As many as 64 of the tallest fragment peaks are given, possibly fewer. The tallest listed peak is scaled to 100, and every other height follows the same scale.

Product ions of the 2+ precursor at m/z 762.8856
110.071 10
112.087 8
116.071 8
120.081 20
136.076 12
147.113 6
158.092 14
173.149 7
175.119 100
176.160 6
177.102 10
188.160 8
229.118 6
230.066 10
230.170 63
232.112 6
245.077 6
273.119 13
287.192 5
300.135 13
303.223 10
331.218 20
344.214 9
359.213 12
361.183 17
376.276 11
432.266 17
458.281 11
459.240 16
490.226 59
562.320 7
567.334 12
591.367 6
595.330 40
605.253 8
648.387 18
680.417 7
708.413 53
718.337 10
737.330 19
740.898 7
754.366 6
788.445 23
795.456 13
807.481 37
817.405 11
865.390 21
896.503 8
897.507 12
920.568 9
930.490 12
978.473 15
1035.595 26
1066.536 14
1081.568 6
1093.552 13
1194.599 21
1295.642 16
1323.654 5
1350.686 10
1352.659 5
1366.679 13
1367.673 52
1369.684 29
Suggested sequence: [TMT6plex]-NDYDQLLC[Carbamidomethyl]VR
Match confidence: 0.99
Mods: a TMT 6/10/11-plex tag on the N-terminus and carbamidomethylation on C8
Theoretical neutral mass: 1523.7605 Da
Precursor error: -2.5 ppm
Explained intensity: 29%
Backbone bonds with an ion: 6 of 9
Protein: Intermembrane lipid transfer protein VPS13D (VPS13D, Q5THJ4)
Location: 3448-3457
Taxon: Homo sapiens
Residues the ladder does not order: Y3-D4, L7-V9
Labelled peaks: 112.087 -> imm. R-NH3, 136.076 -> imm. Y, 158.092 -> y(1)-NH3, 175.119 -> y(1), 230.170 -> tag ion, 344.214 -> b(1), 459.240 -> b(2), 737.330 -> b(4), 788.445 -> y(6), 865.390 -> b(5), 978.473 -> b(6), 1066.536 -> y(8)

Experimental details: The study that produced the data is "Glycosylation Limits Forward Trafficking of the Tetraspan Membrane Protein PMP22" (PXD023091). Source species: Homo sapiens. Conditions of this sample: strain: HEK293; material: cell lysate; treatment: anti-myc co-immunoprecipitation (PMP22 bait); extract: anti-myc immunoprecipitate; method: TMT 6-plex, MudPIT LC-MS/MS. Digestion of the proteins employed trypsin. Fragmentation was carried out by HCD.